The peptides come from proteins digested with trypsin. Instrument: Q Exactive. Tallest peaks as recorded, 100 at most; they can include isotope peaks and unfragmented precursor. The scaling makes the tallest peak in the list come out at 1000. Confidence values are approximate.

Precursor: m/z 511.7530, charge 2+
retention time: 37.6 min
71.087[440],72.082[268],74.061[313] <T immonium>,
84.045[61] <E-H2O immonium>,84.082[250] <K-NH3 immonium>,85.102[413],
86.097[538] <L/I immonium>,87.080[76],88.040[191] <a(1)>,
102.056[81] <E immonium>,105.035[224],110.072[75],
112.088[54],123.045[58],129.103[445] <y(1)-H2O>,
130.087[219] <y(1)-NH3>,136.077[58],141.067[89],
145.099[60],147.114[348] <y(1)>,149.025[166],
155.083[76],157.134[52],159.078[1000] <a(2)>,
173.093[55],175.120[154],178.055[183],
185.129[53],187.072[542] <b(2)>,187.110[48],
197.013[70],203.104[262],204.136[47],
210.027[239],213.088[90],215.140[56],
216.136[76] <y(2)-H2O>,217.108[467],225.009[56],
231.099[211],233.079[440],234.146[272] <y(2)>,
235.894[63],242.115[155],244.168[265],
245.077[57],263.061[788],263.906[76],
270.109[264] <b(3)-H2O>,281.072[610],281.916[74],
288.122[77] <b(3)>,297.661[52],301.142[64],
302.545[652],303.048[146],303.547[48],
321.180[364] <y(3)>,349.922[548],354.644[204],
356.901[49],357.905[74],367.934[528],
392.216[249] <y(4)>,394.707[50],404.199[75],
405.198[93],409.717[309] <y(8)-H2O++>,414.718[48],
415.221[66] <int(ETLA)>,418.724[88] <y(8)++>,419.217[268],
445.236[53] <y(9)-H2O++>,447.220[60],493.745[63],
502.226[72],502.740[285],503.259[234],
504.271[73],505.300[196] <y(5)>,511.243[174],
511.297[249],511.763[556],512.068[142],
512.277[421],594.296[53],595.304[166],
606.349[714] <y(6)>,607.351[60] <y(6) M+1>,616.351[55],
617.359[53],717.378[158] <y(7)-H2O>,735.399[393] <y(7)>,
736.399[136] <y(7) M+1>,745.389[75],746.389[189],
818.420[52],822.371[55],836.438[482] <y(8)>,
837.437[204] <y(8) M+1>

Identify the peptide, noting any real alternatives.
DATETLASSK [0.99]

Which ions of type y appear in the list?
y1, y2, y3, y4, y5, y6, y7 and y8.

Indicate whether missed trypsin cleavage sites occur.
No site was missed.

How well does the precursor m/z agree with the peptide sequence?
Theoretical m/z = 511.7537, thus error = -1.3 ppm.